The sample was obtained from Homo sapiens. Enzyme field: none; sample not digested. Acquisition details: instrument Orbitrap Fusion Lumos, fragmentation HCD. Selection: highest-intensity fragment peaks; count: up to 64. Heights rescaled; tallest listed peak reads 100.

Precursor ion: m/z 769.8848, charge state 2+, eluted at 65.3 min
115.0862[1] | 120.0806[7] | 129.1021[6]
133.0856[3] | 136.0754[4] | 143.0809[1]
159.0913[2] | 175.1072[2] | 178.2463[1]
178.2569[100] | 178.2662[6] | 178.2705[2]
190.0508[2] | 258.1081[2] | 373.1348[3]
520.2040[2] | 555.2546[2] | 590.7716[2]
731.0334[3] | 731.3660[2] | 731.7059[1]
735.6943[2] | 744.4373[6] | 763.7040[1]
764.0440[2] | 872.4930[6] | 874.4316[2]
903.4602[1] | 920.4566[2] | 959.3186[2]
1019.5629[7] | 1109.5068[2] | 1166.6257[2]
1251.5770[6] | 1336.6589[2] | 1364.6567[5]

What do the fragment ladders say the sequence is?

The precursor appears at m/z 769.8848 with charge 2+; its neutral mass is 1537.755 Da.

y-ion series, C-terminus onward, starting at 19.018 (water plus a proton):
y? 175.1072: +156.0894 = a gap that could be R, or G + V
y? 744.4373: +569.3301 = a gap that this step does not resolve
y? 872.4930: +128.0557 = Q
y? 1019.5629: +147.0699 = F
y? 1166.6257: +147.0628 = F
Step from the last y ion to MH+: 372.14 = a gap that this step does not resolve

Beginning at a proton (1.007), read the b ions from the N-terminus:
b2 143.0809: +142.0736 = perhaps A + A
b3 258.1081: +115.0272 = D
b4 373.1348: +115.0267 = D
b5 520.2040: +147.0692 = F
b? 1109.5068: +589.3028 = a gap that this step does not resolve
b? 1251.5770: +142.0702 = perhaps A + A
b? 1364.6567: +113.0797 = L/I
MH+ minus water minus the last b ion: 156.10 = a gap that could be R, or G + V

From b 1109.5068, y 744.4373 and the neutral mass: 314.17 = a gap that could be K + W

Partial sequence: [142.0736 Da]DDFFQ[314.17 Da][142.0702 Da]L[156.0894 Da]. Mass does not tell L from I, so L stands for either.

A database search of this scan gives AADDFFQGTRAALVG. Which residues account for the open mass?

- AA: calculated 142.074, observed 142.0736
- GTR: calculated 314.170, observed 314.17
- AA: calculated 142.074, observed 142.0702
- VG: calculated 156.090, observed 156.0894
Its calculated mass is 1537.753 Da, and the precursor gives 1537.755.

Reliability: almost certain
Labelled peaks:
- 175.1072: y2
- 744.4373: y8
- 872.4930: y9
- 1019.5629: y10
- 1166.6257: y11
- 143.0809: b2
- 258.1081: b3
- 373.1348: b4
- 520.2040: b5
- 1109.5068: b10
- 555.2546: b10 2+
- 590.7716: b11 2+
- 1251.5770: b12
- 1364.6567: b13
- 115.0862: a2
- 1336.6589: a13
- 120.0806: immonium F